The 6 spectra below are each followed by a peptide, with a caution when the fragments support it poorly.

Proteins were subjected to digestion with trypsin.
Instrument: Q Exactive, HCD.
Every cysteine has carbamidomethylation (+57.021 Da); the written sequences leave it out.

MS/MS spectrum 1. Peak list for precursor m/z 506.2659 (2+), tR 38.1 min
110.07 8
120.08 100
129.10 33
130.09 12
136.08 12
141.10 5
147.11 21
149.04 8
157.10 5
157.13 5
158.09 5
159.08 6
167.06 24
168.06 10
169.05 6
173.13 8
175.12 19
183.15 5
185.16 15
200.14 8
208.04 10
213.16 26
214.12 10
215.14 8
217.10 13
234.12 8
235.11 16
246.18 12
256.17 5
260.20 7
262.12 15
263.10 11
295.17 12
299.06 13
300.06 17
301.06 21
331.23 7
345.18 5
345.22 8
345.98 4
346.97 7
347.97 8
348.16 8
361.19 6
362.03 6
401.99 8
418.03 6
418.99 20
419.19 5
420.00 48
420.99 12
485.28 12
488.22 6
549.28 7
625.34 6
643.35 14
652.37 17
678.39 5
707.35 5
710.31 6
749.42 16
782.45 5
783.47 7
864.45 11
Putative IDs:
1. FDAM[Oxidation]LSALK (fair, 80%)
Observed mass: 1010.517 Da
Peaks accounted for: immonium F at 120.08; y1-H2O at 129.10; y1-NH3 at 130.09; y1 at 147.11; a2 at 235.11; y2 at 260.20; b2 at 263.10; y3 at 331.23; M[Oxidation]LS internal at 348.16; y6 at 678.39; y7 at 749.42; y8 at 864.45

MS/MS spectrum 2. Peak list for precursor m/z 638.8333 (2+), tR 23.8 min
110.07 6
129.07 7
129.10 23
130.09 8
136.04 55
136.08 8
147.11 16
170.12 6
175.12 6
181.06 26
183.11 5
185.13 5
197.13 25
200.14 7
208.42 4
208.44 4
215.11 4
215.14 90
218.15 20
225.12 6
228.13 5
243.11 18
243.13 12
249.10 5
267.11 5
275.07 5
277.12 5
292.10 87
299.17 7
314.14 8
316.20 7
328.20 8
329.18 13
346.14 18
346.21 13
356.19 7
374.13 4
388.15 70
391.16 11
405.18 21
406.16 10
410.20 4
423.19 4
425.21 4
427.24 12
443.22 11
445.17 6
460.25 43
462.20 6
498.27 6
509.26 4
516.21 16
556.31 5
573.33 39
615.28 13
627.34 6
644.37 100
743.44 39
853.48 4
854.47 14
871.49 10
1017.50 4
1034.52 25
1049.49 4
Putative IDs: unassigned
Observed mass: 1275.652 Da

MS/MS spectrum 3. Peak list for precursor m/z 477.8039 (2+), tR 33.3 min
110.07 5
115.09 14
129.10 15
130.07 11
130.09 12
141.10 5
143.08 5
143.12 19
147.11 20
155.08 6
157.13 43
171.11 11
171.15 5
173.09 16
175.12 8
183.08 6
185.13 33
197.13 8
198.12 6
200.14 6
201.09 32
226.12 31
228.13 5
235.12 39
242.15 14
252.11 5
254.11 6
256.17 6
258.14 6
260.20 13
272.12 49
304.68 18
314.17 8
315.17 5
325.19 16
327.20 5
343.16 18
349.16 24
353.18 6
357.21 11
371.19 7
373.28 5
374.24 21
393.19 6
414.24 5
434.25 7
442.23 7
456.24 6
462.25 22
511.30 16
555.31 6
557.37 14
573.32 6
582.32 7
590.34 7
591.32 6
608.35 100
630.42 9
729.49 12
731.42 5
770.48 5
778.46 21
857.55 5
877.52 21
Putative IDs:
1. PQVSGIILK (good, 85%)
Modified residues: none; Chemical formula: C44H79N11O12; Mass error: +2.4 ppm; Explained intensity: 17%; Bonds covered: 6 of 8; Observed mass: 953.593 Da
Peaks accounted for: y1-H2O at 129.10; y1-NH3 at 130.09; y1 at 147.11; a2 at 198.12; b2 at 226.12; y2 at 260.20; b3 at 325.19; y3 at 373.28; b6 at 582.32; y6 at 630.42; y7 at 729.49; y8 at 857.55

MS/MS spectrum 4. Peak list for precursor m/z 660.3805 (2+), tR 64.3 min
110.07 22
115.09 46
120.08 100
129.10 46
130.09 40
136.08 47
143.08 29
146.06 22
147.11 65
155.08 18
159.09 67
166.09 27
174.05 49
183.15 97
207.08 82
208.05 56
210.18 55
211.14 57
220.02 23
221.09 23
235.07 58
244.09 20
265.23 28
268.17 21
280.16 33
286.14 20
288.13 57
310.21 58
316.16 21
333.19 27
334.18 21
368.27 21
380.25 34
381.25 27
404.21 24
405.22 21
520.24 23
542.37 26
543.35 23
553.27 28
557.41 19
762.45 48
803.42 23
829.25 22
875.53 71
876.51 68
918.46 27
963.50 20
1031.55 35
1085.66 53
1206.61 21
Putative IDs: no peptide assigned
Observed mass: 1318.746 Da

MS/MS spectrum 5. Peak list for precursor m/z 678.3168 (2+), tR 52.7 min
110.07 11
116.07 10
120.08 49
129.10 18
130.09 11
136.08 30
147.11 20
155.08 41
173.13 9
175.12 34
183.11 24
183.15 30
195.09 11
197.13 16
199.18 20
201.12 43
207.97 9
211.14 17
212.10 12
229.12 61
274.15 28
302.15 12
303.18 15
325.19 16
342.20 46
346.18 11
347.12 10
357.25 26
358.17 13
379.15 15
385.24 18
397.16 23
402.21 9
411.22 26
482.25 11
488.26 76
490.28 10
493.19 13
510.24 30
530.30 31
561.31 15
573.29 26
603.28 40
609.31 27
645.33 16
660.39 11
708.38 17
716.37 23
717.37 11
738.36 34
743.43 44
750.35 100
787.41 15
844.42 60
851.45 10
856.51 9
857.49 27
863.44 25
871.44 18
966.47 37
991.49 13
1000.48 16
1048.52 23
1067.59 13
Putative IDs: none found
Observed mass: 1354.619 Da

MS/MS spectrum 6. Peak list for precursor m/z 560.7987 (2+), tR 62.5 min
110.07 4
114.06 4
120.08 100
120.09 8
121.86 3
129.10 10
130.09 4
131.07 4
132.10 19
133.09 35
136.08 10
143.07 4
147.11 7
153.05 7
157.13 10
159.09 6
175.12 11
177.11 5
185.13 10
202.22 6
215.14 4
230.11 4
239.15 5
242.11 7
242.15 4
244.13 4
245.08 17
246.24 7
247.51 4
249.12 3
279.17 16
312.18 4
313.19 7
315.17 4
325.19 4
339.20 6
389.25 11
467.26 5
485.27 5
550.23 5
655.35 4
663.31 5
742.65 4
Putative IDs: no peptide assigned
Observed mass: 1119.583 Da